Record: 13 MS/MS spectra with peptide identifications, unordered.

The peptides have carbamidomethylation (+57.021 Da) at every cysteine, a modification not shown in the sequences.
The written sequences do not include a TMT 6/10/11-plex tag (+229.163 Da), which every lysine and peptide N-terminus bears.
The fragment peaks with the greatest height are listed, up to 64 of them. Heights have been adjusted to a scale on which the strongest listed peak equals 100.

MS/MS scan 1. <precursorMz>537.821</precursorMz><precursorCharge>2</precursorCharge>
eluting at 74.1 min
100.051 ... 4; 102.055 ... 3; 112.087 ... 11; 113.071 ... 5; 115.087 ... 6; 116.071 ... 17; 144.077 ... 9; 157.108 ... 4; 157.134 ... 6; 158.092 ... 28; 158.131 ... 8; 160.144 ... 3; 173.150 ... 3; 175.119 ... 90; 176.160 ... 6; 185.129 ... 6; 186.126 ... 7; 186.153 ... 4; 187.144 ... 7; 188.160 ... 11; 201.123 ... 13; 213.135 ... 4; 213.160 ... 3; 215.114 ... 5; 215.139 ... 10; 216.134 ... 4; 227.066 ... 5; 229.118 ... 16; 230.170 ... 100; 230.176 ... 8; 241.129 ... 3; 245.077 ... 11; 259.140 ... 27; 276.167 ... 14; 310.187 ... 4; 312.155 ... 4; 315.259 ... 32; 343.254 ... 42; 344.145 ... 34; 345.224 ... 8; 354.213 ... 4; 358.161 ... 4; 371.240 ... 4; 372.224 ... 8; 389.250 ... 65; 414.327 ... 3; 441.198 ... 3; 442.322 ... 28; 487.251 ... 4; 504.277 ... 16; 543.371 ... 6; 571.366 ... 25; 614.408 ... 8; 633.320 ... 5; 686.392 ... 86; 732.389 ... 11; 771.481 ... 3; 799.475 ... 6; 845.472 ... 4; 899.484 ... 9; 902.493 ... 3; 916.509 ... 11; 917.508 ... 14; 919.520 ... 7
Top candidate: IVEDLTR, 0.99
Calculated monoisotopic mass: 1073.6284 Da
Peak annotations: 230.170 whole tag, 175.119 y1, 686.392 b4, 389.250 y3, 343.254 b1, 344.145 internal-VED, 315.259 a1, 158.092 y1-NH3, 442.322 b2, 259.140 y2-NH3, 571.366 b3, 504.277 y4, 229.118 internal-VE, 276.167 y2, 201.123 internal-VE-CO, 112.087 imm R-NH3, 245.077 internal-ED, 732.389 y6, 215.139 internal-LT, 372.224 y3-NH3, 187.144 internal-LT-CO, 543.371 a3, 799.475 b5, 227.066 internal-ED-H2O, 633.320 y5, 371.240 y3-H2O, 487.251 y4-NH3, 358.161 internal-EDL, 157.108 y1-H2O, 414.327 a2, 771.481 a5, 102.055 imm E

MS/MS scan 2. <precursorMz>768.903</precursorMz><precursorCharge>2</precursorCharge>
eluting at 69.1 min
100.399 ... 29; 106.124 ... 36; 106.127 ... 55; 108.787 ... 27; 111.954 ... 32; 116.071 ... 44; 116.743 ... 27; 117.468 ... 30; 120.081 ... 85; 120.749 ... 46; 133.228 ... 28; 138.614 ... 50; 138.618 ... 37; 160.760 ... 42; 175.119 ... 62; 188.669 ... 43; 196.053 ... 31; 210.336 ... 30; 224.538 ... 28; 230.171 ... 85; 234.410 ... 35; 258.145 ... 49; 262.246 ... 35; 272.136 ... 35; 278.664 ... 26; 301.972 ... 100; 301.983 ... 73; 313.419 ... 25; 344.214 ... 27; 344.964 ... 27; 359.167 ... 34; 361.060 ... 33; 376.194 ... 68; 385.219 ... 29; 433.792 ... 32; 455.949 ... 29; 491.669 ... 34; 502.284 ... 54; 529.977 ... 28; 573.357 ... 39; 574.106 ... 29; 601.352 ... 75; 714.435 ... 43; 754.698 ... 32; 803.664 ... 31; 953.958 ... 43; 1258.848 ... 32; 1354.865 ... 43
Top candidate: NTGVLFANDSNR, 0.99
Calculated monoisotopic mass: 1535.7895 Da
Peak annotations: 120.081 imm F, 230.171 whole tag, 601.352 b4, 376.194 y3, 175.119 y1, 502.284 b3, 258.145 internal-TGV, 714.435 b5, 573.357 a4, 272.136 y2-NH3, 359.167 y3-NH3, 344.214 b1

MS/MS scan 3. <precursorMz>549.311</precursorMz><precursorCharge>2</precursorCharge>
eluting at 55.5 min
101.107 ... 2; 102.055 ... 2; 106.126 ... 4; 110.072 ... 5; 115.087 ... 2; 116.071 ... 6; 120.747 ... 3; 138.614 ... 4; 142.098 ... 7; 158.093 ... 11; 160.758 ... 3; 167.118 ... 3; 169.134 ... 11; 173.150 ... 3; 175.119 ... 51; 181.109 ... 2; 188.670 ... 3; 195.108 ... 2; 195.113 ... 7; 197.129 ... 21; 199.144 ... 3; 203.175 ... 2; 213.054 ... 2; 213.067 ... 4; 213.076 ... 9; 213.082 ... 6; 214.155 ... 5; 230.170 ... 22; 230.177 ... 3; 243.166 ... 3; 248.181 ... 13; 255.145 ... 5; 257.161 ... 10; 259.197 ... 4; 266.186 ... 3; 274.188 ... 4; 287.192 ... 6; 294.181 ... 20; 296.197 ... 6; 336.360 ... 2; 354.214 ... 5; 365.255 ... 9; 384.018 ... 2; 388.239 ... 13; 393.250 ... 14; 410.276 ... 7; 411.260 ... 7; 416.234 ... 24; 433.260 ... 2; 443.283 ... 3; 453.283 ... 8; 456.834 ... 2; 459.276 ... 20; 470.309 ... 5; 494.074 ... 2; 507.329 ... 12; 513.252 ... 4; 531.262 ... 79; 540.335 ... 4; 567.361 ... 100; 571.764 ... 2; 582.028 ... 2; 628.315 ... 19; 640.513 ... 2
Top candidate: GEDPPVVR, 0.99
Calculated monoisotopic mass: 1096.6080 Da
Peak annotations: 567.361 y5, 531.262 b3, 175.119 y1, 416.234 b2, 230.170 whole tag, 197.129 internal-PV, 294.181 internal-PPV, 628.315 b4, 393.250 internal-PPVV, 388.239 a2, 169.134 internal-PV-CO, 158.093 y1-NH3, 257.161 y2-NH3, 453.283 y4-NH3, 195.113 internal-PP, 287.192 b1, 296.197 internal-PVV, 470.309 y4, 259.197 a1, 513.252 b3-H2O, 274.188 y2, 167.118 internal-PP-CO, 199.144 internal-VV, 102.055 imm E

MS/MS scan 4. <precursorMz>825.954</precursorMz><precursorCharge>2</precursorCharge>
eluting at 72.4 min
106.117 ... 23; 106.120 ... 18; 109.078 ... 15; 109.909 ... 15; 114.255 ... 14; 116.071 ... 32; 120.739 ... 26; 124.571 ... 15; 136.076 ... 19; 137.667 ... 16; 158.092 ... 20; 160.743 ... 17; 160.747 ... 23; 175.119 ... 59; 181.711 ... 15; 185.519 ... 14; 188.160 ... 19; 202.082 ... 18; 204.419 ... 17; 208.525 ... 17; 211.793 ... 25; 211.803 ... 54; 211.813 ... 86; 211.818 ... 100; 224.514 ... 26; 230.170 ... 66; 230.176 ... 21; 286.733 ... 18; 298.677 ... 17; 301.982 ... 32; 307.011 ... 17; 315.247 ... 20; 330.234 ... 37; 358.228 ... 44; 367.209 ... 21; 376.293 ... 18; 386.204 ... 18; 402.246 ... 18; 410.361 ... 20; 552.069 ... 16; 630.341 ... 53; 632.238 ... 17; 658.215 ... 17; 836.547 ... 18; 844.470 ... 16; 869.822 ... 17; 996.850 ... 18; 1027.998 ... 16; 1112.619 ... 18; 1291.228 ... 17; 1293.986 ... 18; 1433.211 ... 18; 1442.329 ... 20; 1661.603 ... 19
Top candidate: QASNLTYLEQVR, 0.90
Calculated monoisotopic mass: 1649.8940 Da
Peak annotations: 230.170 whole tag, 175.119 y1, 630.341 b4, 358.228 b1, 330.234 a1, 158.092 y1-NH3, 136.076 imm Y, 402.246 y3, 844.470 b6

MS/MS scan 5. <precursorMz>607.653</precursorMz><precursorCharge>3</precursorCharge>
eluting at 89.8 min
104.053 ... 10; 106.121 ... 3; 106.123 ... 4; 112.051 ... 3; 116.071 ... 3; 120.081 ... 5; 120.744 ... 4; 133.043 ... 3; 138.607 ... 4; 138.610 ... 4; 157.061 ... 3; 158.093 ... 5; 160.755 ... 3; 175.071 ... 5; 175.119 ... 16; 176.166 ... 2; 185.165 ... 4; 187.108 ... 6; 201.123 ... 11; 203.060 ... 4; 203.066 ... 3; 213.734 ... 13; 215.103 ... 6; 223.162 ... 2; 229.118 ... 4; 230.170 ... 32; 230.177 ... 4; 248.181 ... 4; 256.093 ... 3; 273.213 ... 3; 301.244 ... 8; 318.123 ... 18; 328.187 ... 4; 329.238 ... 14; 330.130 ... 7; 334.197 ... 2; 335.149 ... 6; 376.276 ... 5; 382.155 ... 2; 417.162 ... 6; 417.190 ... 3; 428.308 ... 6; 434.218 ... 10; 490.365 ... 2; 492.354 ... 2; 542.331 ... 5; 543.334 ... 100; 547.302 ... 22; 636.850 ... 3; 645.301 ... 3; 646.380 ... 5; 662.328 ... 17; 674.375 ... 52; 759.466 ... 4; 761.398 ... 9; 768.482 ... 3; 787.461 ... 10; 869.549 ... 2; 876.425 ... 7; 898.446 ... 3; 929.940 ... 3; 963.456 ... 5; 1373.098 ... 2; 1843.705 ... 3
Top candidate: VVDMLASDVDIVCR, 0.99
Calculated monoisotopic mass: 1819.9375 Da
Peak annotations: 543.334 b3, 674.375 b4, 230.170 whole tag, 547.302 y4, 318.123 y2-NH3, 662.328 y5, 175.119 y1, 329.238 b1, 201.123 internal-DI-CO, 434.218 y3, 104.053 imm M, 787.461 b5, 761.398 y6, 301.244 a1, 330.130 internal-DVD, 876.425 y7, 428.308 b2, 335.149 y2, 417.162 internal-SDVD, 215.103 internal-VD, 187.108 internal-VD-CO, 175.071 internal-SD-CO, 963.456 y8, 646.380 a4, 158.093 y1-NH3, 759.466 a5, 229.118 internal-DI, 328.187 internal-VDI, 417.190 y3-NH3, 133.043 imm C(cam), 203.066 internal-SD, 645.301 y5-NH3

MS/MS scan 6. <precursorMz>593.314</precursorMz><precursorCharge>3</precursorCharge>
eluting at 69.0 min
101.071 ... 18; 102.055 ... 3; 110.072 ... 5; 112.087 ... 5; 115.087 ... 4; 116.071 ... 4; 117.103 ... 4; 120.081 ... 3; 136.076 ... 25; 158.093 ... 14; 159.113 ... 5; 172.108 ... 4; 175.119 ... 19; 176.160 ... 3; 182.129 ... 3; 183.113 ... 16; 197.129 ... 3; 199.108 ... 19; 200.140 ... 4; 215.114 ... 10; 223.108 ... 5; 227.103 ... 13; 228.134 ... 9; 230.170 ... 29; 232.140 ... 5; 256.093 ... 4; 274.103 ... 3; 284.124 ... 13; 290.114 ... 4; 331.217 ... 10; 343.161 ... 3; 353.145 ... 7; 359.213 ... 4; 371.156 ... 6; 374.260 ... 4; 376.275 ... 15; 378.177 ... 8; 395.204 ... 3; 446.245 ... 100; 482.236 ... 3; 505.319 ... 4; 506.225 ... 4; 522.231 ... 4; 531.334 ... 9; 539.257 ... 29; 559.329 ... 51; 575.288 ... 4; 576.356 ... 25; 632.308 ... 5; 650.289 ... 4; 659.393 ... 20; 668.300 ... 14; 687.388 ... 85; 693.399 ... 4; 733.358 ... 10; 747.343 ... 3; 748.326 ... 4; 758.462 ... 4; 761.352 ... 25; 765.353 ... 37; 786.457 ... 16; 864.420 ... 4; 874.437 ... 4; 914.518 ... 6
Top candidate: TDLQVQVPEGSYGR, 0.99
Calculated monoisotopic mass: 1776.9209 Da
Peak annotations: 446.245 b2, 687.388 b4, 559.329 b3, 765.353 y7, 230.170 whole tag, 539.257 y5, 136.076 imm Y, 659.393 a4, 199.108 internal-PE-CO, 175.119 y1, 101.071 imm Q, 786.457 b5, 158.093 y1-NH3, 668.300 y6, 284.124 internal-PEG, 227.103 internal-PE, 215.114 y2-NH3, 331.217 b1, 228.134 internal-QV, 531.334 a3, 378.177 y3-NH3, 914.518 b6, 371.156 internal-PEGS, 232.140 y2, 112.087 imm R-NH3, 650.289 y6-H2O, 758.462 a5, 864.420 y8, 256.093 internal-EGS-H2O, 522.231 y5-NH3, 748.326 y7-NH3, 200.140 internal-QV-CO, 274.103 internal-EGS, 482.236 y4, 395.204 y3, 197.129 internal-VP, 747.343 y7-H2O, 102.055 imm E

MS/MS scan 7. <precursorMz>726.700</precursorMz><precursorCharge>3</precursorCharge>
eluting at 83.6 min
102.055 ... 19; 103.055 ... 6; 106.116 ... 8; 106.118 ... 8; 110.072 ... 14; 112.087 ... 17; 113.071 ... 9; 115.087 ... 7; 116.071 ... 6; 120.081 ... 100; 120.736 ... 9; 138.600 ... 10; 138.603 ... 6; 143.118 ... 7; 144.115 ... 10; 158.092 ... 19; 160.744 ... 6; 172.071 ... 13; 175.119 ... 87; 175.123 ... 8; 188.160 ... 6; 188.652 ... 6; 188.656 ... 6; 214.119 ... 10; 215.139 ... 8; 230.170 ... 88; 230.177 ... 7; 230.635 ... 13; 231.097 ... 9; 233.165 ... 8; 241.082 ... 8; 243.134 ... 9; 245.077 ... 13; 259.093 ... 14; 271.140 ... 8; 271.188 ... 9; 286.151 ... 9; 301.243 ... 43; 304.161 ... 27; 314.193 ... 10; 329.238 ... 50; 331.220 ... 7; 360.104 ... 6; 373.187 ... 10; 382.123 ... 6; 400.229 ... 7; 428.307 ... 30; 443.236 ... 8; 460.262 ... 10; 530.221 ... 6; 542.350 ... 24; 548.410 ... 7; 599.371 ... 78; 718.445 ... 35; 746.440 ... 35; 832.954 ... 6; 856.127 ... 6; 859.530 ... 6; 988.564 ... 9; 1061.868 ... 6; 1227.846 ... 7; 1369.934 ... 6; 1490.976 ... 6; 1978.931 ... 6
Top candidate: VVNGFLEEELDEDERR, 0.99
Calculated monoisotopic mass: 2177.0803 Da
Peak annotations: 120.081 imm F, 230.170 whole tag, 175.119 y1, 599.371 b4, 329.238 b1, 301.243 a1, 746.440 b5, 718.445 a5, 428.307 b2, 542.350 b3, 158.092 y1-NH3, 102.055 imm E, 112.087 imm R-NH3, 259.093 internal-EE, 245.077 internal-DE, 172.071 internal-NG, 230.635 y3++, 314.193 y2-NH3, 214.119 internal-VN, 460.262 y3, 988.564 b7, 243.134 internal-LE, 231.097 internal-EE-CO, 286.151 internal-ER, 241.082 internal-EE-H2O, 215.139 internal-LE-CO, 271.140 internal-VNG, 443.236 y3-NH3, 331.220 y2, 530.221 internal-EDER, 859.530 b6, 360.104 internal-DED

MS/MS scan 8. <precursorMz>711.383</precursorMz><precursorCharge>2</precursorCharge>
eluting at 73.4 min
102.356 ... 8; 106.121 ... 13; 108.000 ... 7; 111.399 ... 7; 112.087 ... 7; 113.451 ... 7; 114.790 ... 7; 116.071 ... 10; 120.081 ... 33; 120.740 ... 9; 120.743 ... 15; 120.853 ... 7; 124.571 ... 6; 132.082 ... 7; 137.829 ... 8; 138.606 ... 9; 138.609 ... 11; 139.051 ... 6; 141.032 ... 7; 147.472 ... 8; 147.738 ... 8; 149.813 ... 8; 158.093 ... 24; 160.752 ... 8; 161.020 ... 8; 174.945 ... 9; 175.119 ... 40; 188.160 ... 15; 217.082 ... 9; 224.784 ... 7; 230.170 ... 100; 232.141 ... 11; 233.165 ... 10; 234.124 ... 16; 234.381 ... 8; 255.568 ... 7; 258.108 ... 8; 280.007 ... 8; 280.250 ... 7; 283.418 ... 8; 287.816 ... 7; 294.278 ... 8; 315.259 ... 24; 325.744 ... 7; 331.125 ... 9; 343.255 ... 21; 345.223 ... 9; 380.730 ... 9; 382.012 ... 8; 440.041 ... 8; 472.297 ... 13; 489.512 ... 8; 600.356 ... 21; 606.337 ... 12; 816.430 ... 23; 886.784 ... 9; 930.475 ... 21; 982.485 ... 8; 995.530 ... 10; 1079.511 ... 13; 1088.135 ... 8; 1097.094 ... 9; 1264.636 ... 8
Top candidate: LEQSENFLGR, 0.99
Calculated monoisotopic mass: 1420.7513 Da
Peak annotations: 230.170 whole tag, 175.119 y1, 120.081 imm F, 158.093 y1-NH3, 315.259 a1, 816.430 b5, 930.475 b6, 343.255 b1, 600.356 b3, 1079.511 y9, 472.297 b2, 606.337 y5, 232.141 y2, 345.223 y3, 331.125 internal-SEN, 112.087 imm R-NH3

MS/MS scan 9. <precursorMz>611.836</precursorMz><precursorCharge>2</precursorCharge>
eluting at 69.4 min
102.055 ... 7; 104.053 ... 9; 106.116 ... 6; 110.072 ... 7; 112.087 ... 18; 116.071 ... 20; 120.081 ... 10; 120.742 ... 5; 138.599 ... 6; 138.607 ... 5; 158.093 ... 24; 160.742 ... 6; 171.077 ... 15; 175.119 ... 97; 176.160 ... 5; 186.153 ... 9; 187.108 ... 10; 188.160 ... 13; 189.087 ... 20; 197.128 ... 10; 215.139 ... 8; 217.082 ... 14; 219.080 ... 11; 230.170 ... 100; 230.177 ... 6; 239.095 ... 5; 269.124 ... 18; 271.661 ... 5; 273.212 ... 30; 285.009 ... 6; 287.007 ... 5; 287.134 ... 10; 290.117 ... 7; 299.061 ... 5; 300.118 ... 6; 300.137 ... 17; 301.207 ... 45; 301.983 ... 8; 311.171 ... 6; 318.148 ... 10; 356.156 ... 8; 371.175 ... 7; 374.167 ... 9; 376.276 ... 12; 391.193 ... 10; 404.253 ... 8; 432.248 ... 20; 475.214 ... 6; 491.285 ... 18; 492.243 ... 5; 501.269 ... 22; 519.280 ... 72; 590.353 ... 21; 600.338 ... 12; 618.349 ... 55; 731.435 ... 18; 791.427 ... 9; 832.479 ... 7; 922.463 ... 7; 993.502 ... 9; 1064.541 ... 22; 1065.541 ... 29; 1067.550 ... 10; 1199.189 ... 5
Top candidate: AMSVLTSER, 0.99
Calculated monoisotopic mass: 1221.6590 Da
Peak annotations: 230.170 whole tag, 175.119 y1, 519.280 b3, 618.349 b4, 301.207 b1, 273.212 a1, 158.093 y1-NH3, 501.269 b3-H2O, 590.353 a4, 432.248 b2, 189.087 internal-TS, 112.087 imm R-NH3, 731.435 b5, 491.285 a3, 300.137 internal-MSV-H2O, 171.077 internal-TS-H2O, 217.082 internal-SE, 600.338 b4-H2O, 219.080 internal-MS, 287.134 y2-NH3, 391.193 y3, 187.108 internal-SV, 197.128 internal-LT-H2O, 318.148 internal-MSV, 791.427 y7, 374.167 y3-NH3, 104.053 imm M, 404.253 a2, 215.139 internal-LT, 102.055 imm E, 922.463 y8, 832.479 b6, 475.214 y4-NH3, 492.243 y4

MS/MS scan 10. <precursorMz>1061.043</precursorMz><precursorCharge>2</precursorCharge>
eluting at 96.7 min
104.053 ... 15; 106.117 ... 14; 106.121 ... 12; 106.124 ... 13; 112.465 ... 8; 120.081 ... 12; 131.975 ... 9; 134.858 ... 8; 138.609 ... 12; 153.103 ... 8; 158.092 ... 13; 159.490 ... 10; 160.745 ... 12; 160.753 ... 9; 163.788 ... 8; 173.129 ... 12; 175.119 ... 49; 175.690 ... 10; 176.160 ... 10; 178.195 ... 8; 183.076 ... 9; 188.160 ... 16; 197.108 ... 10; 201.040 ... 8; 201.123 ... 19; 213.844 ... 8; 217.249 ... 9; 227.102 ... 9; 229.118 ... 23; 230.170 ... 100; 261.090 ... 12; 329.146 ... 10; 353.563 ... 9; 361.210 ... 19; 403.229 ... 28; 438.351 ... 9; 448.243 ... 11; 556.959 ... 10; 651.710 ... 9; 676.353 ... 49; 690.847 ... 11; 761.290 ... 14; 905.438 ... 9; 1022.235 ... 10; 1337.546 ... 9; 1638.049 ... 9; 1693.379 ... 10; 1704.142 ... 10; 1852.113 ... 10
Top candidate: MSLDLAEQIMEIDVER, 0.90
Calculated monoisotopic mass: 2120.0696 Da
Peak annotations: 230.170 whole tag, 175.119 y1, 676.353 b4, 403.229 y3, 361.210 b1, 104.053 imm M, 158.092 y1-NH3, 448.243 b2, 329.146 internal-AEQ

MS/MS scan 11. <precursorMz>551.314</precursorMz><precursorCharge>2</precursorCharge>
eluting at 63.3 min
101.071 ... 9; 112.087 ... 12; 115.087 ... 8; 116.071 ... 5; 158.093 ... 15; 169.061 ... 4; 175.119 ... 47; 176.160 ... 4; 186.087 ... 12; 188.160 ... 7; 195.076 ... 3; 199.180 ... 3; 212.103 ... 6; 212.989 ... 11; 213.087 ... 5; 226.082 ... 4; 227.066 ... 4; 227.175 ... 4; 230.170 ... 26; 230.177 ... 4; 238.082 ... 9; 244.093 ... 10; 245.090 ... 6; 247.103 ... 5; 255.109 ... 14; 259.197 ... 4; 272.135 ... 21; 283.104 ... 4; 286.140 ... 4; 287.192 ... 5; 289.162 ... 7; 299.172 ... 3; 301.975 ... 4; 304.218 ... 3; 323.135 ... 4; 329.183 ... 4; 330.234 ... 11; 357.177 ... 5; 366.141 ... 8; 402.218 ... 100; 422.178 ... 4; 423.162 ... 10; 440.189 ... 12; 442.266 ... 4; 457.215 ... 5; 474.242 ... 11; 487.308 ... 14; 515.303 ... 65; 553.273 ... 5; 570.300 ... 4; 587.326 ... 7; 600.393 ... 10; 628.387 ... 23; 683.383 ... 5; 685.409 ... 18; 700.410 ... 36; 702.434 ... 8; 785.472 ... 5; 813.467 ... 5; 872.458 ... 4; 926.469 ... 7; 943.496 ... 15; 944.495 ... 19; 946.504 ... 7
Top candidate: GDLLGQNR, 0.99
Calculated monoisotopic mass: 1100.6141 Da
Peak annotations: 402.218 b2, 515.303 b3, 175.119 y1, 700.410 y6, 230.170 whole tag, 628.387 b4, 272.135 y2-NH3, 685.409 b5, 158.093 y1-NH3, 487.308 a3, 186.087 internal-GQ, 112.087 imm R-NH3, 474.242 y4, 600.393 a4, 101.071 imm Q, 587.326 y5, 289.162 y2, 785.472 a6, 287.192 b1, 457.215 y4-NH3, 813.467 b6, 683.383 y6-NH3, 259.197 a1, 227.175 internal-LL, 570.300 y5-NH3, 299.172 internal-LGQ, 199.180 internal-LL-CO

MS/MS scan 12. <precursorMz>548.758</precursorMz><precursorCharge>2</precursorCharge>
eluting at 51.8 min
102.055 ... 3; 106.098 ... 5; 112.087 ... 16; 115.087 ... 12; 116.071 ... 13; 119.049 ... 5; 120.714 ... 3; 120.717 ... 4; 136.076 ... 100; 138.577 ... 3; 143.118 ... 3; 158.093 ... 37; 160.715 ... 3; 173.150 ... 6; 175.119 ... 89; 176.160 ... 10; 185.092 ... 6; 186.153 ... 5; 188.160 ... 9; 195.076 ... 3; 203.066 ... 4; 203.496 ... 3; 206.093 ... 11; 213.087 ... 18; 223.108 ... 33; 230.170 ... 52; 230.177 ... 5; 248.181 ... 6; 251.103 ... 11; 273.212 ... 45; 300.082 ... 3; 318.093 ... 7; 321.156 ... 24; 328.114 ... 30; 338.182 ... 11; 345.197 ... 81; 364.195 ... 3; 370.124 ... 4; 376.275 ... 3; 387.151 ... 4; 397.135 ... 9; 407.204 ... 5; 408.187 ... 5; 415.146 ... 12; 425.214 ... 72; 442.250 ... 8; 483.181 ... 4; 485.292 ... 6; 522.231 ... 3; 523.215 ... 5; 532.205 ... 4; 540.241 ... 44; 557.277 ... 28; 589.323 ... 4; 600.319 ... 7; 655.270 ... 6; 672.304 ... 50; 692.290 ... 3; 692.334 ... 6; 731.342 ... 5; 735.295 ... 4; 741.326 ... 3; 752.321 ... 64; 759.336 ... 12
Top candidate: DPDDSYR, 0.99
Calculated monoisotopic mass: 1095.5036 Da
Peak annotations: 136.076 imm Y, 175.119 y1, 345.197 b1, 425.214 y3, 752.321 y6, 230.170 whole tag, 672.304 b4, 540.241 y4, 158.093 y1-NH3, 223.108 internal-SY-CO, 328.114 internal-PDD, 557.277 b3, 321.156 y2-NH3, 213.087 internal-PD, 112.087 imm R-NH3, 759.336 b5, 415.146 internal-PDDS, 251.103 internal-SY, 338.182 y2, 442.250 b2, 318.093 internal-DDS, 185.092 internal-PD-CO, 655.270 y5, 408.187 y3-NH3, 731.342 a5, 407.204 y3-H2O, 523.215 y4-NH3, 735.295 y6-NH3, 203.066 internal-DS, 522.231 y4-H2O, 300.082 internal-DDS-H2O, 741.326 b5-H2O

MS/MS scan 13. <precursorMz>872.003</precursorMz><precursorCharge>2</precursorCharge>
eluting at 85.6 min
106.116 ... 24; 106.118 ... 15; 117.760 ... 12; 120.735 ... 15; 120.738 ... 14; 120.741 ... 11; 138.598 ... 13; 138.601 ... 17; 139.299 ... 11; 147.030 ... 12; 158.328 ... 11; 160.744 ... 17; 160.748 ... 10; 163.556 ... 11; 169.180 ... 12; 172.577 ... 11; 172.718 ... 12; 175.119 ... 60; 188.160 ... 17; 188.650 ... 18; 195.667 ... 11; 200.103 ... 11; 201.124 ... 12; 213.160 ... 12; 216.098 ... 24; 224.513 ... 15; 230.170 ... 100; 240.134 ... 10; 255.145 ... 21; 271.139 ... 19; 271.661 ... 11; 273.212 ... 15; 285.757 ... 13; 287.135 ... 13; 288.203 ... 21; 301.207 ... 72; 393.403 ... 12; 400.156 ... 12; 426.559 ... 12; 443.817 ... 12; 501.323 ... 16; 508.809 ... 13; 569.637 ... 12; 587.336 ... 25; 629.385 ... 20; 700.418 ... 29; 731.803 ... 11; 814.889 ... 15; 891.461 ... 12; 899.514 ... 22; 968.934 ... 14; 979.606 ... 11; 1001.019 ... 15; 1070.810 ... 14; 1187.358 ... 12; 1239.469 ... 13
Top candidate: AISQAAQVLLSGAER, 0.90
Calculated monoisotopic mass: 1741.9889 Da
Peak annotations: 230.170 whole tag, 301.207 b1, 175.119 y1, 700.418 b5, 216.098 internal-SGA, 899.514 b7, 629.385 b4, 271.139 internal-QAA, 501.323 b3, 273.212 a1, 287.135 y2-NH3

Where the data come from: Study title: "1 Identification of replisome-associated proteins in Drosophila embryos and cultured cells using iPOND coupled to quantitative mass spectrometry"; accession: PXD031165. The sample derives from Drosophila melanogaster. Conditions of this sample: material: whole embryos; time: 3-5 h after egg laying (post-MZT); extract: iPOND streptavidin pull-down of EdU-labelled nascent chromatin; multiplexed conditions: EdU pulse and thymidine chase replicates. The digesting enzyme was trypsin. MS2 fragmentation method: HCD.